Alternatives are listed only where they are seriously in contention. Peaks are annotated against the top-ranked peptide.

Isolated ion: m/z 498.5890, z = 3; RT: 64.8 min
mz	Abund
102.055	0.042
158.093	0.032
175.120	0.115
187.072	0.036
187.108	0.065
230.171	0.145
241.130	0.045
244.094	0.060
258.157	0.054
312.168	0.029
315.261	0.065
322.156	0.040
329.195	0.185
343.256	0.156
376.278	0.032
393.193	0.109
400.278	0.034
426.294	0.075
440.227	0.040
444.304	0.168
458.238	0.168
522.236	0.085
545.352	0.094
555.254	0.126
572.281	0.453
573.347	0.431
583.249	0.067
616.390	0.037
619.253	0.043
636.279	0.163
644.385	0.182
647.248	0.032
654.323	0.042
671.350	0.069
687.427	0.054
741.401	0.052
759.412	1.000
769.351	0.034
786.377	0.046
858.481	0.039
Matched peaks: 102.055: imm(E); 158.093: y1-NH3; 175.120: y1; 187.072: int AD; 230.171: intact tag; 244.094: int NE; 258.157: y2-CH4SO; 315.261: a1; 322.156: y2; 329.195: y3-CH4SO; 343.256: b1; 393.193: y3; 426.294: b2-H2O; 444.304: b2; 458.238: y4-CH4SO; 522.236: y4; 545.352: a3; 572.281: y5-CH4SO; 573.347: b3; 616.390: a4; 619.253: y5-NH3; 636.279: y5; 644.385: b4; 671.350: y6-CH4SO; 741.401: b5-H2O; 759.412: b5; 786.377: y7-CH4SO; 858.481: b6
Possible peptides:
1) [TMT6plex]-LTEADVNEAM[Oxidation]R (high, 99%)
Chemical formula: C58[13C]4H105N16[15N]O23S | Calculated mass: 1492.7394 Da | Precursor error: +3.8 ppm | Matched intensity: 87% | Bond coverage: 10 of 10 | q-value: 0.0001 | Protein match: Signal recognition particle protein (ffh, B8FRL7) | Stretches of unproven order: none

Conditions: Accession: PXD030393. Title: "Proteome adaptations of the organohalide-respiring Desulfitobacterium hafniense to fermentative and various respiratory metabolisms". The sample originates from Desulfitobacterium hafniense DCB-2. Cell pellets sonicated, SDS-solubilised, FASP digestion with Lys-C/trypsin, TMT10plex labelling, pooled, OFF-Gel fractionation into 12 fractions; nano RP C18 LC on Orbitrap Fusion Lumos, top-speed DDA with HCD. Digested with trypsin. Which instrument and fragmentation? Orbitrap Fusion Lumos and HCD.